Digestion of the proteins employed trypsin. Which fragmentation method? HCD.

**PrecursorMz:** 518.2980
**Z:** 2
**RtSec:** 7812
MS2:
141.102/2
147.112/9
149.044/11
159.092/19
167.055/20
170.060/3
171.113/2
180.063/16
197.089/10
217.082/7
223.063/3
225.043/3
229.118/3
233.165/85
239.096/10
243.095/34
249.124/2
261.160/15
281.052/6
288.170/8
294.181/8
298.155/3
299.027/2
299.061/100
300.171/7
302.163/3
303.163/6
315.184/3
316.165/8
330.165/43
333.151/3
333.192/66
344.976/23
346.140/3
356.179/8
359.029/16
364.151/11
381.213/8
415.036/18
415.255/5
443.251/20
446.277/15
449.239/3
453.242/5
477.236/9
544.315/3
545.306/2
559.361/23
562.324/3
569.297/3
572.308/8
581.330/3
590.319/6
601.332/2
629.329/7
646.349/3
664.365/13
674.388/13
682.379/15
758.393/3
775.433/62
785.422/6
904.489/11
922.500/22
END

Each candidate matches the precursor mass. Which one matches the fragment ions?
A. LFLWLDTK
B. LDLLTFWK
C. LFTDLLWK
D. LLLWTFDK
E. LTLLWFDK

Which one? C, LFTDLLWK. b and y ion matches: 4 for A, 4 for B, 10 for C, 2 for D and 2 for E.

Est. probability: 0.99
Assignments: 147.112 -> y(1), 159.092 -> imm. W, 217.082 -> int TD, 229.118 -> int DL, 233.165 -> a(2), 249.124 -> int FT, 261.160 -> b(2), 300.171 -> int LW, 315.184 -> y(2)-18, 316.165 -> y(2)-17, 330.165 -> int TDL, 333.192 -> y(2), 346.140 -> int FTD-18, 364.151 -> int FTD, 443.251 -> int TDLL, 446.277 -> y(3), 449.239 -> a(4), 453.242 -> y(7)-17^2+, 477.236 -> b(4), 559.361 -> y(4), 562.324 -> a(5), 572.308 -> b(5)-18, 590.319 -> b(5), 674.388 -> y(5), 775.433 -> y(6), 904.489 -> y(7)-18, 922.500 -> y(7)